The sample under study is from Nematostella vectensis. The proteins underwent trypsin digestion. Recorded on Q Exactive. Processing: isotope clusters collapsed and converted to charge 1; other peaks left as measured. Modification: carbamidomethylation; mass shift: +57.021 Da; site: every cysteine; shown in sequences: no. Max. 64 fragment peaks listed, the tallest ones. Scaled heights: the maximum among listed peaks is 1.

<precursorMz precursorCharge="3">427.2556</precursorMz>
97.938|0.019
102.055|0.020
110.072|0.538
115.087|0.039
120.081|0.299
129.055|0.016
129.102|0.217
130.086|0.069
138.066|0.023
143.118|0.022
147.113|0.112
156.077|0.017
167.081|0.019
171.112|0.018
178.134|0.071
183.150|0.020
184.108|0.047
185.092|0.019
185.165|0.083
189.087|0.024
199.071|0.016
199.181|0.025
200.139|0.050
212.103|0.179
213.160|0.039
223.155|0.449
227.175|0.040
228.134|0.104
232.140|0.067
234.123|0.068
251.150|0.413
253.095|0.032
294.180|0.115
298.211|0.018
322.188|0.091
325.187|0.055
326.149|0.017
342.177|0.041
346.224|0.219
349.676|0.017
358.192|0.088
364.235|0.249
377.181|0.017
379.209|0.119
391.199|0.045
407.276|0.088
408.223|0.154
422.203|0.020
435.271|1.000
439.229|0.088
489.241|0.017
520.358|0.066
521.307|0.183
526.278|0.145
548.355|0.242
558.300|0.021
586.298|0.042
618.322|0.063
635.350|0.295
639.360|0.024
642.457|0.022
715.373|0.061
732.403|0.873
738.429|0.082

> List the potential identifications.
HILALPNLNFK - almost certain, 99%

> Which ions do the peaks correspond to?
147.113 [y1+ +K] | 294.180 [y2+ +F] | 408.223 [y3+ +N] | 521.307 [y4+ +L] | 635.350 [y5+ +N] | 732.403 [y6+ +P] | 251.150 [b2+ +HI] | 364.235 [b3+ +L] | 435.271 [b4+ +A] | 548.355 [b5+ +L] | 129.102 [y1-H2O+] | 130.086 [y1-NH3+] | 391.199 [y3-NH3+] | 618.322 [y5-NH3+] | 715.373 [y6-NH3+] | 358.192 [y6-NH3++] | 346.224 [b3-H2O+] | 223.155 [a2+] | 407.276 [a4+] | 520.358 [a5+] | 184.108 [int. PN-CO] | 199.181 [int. IL-CO] | 200.139 [int. NL-CO] | 212.103 [int. PN] | 227.175 [int. IL] | 228.134 [int. NL] | 298.211 [int. ILA] | 325.187 [int. LPN] | 342.177 [int. NLN] | 439.229 [int. PNLN] | 586.298 [int. PNLNF] | 110.072 [immonium H] | 120.081 [immonium F]

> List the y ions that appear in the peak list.
y1, y2, y3, y4, y5 and y6.

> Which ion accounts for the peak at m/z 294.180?
m/z 294.180 is due to y2+, that is, the last 2 residues (FK), charge 1+.

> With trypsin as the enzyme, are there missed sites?
It has none.